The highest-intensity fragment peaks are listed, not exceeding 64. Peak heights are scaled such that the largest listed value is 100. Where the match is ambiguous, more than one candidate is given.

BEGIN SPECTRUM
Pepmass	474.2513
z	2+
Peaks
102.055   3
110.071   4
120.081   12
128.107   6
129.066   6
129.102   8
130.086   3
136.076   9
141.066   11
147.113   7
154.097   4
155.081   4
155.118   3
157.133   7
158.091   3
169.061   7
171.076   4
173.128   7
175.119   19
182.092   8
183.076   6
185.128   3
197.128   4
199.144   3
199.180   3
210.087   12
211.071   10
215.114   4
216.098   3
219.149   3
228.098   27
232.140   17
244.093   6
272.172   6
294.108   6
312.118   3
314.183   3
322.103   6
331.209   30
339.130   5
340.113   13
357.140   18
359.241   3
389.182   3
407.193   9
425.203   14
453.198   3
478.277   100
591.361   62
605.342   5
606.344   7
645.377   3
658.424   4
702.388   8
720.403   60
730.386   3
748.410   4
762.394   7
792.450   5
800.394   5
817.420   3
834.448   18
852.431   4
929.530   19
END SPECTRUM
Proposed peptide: [+42.0106]-ANELFVGR - possible
Precursor neutral mass: 946.488 Da
Peak assignments: immonium E at 102.06; immonium F at 120.08; y1-NH3 at 158.09; y1 at 175.12; b2-H2O at 210.09; b2-NH3 at 211.07; y2-NH3 at 215.11; int(NE-CO) at 216.10; b2 at 228.10; y2 at 232.14; int(NE) at 244.09; y3-NH3 at 314.18; y3 at 331.21; b3-H2O at 339.13; b3-NH3 at 340.11; b3 at 357.14; b4-NH3 at 453.20; y4 at 478.28; y5 at 591.36; y6-H2O at 702.39; y6 at 720.40; y7-NH3 at 817.42; y7 at 834.45

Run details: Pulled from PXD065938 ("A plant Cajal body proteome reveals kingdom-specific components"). The sample was taken from Nicotiana benthamiana. Recorded for this sample: material: leaf nuclear fractions and isolated Cajal bodies; extract: fluorescence-activated sorted nuclei and particles, crosslink reversed; method: label-free, Orbitrap Exploris 480, top20 HCD; pooled peak list. The enzyme used for digestion was trypsin. Fragment peaks have been charge-reduced to 1+ wherever their charge could be determined.